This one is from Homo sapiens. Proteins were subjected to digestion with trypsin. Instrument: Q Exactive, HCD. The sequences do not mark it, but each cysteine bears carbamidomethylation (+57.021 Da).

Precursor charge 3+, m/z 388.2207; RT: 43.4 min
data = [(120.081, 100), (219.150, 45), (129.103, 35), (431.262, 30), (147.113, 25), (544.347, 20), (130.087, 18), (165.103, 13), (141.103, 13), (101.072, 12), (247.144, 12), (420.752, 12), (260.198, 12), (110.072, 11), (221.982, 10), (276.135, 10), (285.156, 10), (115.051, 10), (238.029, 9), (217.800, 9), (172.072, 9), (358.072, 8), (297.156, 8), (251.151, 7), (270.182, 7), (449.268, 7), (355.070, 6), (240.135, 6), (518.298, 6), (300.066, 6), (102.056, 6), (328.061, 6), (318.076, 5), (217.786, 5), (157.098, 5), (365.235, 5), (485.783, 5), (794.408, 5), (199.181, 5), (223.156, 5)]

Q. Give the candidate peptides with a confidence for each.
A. LGVVFEK(gg)EK (very high)

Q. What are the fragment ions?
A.
imm. F 120.081
y1-18 129.103
y1 147.113
y1-17 130.087
b3 270.182
y3 518.298
imm. E 102.056
y5 794.408

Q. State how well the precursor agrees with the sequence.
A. Theoretical m/z = 388.2204, thus error = +0.8 ppm.

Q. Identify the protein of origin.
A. Phosphatidylinositol 3,4,5-trisphosphate 5-phosphatase 2 (INPPL1, O15357), residues 377 to 385.

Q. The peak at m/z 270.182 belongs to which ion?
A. The annotation at m/z 270.182 is b3, which stands for the first 3 residues (LGV), charge 1+.